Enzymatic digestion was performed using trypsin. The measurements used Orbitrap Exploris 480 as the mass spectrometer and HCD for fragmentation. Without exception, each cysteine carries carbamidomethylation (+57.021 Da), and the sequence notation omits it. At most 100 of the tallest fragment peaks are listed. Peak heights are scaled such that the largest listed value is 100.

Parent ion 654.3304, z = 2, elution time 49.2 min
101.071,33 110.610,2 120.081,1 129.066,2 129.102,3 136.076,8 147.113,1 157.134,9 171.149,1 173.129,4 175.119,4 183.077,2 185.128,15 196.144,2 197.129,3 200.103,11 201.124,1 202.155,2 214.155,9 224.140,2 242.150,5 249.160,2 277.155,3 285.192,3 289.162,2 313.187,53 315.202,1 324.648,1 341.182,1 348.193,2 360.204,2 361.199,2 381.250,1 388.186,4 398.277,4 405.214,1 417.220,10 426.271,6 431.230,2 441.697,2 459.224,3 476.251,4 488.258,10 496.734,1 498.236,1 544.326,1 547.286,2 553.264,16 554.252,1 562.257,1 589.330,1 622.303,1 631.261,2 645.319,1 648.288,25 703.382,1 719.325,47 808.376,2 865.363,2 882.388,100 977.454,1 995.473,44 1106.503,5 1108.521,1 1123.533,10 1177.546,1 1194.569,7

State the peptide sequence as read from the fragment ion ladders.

Since the precursor at m/z 654.3304 has charge 2+, its neutral mass is 1306.646 Da.

For the y series, read from the C-terminus and start from water plus a proton (19.018):
y1 175.119: +156.101 = R
y2 289.162: +114.043 = N
y? 417.220: +128.058 = a gap that may be Q, or A + G (this step gives no order)
y? 488.258: +71.038 = A
y? 648.288: +160.030 = C(+57.02)
y? 719.325: +71.037 = A
y? 882.388: +163.063 = Y
y? 995.473: +113.085 = L/I
y? 1123.533: +128.060 = Q
y? 1194.569: +71.036 = A
Difference between MH+ and the last y ion: 113.08 = L/I

b ladder as read from the N-terminus, with a proton (1.007) as the base:
b2 185.128: +184.121 = a gap that may be A + L/I (this step gives no order)
b3 313.187: +128.059 = Q
b4 426.271: +113.084 = L/I
b5 589.330: +163.059 = Y

The steps fix LAQLYACA<128.058>NR, where a mass stands for residues that they leave open. L = Leu or Ile.

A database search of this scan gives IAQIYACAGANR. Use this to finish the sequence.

128.058 Da is GA, whose residues add up to 128.059.
Peptide mass: 1306.645 Da (calculated).

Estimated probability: 99%
Annotation: 101.071 immonium Q, 129.066 internal AG, 136.076 immonium Y, 157.134 a2, 175.119 y1, 185.128 b2, 200.103 internal AQ, 214.155 internal QI-CO, 242.150 internal QI, 249.160 internal IY-CO, 277.155 internal IY, 285.192 a3, 289.162 y2, 313.187 b3, 324.648 y6 2+, 348.193 internal IYA, 398.277 a4, 405.214 internal QIY, 417.220 y4, 426.271 b4, 441.697 y8 2+, 476.251 internal AQIY, 488.258 y5, 498.236 y9 2+, 589.330 b5, 631.261 y6-NH3, 645.319 precursor-H2O 2+, 648.288 y6, 719.325 y7, 865.363 y8-NH3, 882.388 y8, 995.473 y9, 1106.503 y10-NH3, 1123.533 y10, 1177.546 y11-NH3, 1194.569 y11